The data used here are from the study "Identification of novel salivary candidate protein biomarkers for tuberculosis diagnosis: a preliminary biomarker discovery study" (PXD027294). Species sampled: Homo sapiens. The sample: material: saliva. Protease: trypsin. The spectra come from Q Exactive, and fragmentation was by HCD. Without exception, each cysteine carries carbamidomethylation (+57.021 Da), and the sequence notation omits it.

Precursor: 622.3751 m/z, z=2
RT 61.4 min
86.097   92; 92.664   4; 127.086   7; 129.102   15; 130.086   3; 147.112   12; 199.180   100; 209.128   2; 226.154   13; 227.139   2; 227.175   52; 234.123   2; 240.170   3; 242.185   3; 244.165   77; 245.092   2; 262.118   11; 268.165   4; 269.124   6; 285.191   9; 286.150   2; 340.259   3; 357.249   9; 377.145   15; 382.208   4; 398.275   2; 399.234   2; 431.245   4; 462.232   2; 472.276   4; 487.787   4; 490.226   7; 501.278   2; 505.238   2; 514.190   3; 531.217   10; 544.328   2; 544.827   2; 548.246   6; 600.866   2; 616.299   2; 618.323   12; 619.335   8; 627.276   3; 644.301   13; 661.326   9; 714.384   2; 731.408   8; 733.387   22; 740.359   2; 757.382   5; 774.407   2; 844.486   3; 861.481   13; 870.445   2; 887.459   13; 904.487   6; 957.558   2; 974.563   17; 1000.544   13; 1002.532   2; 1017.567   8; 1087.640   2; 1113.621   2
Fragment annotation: no assignments
Best candidate: unassigned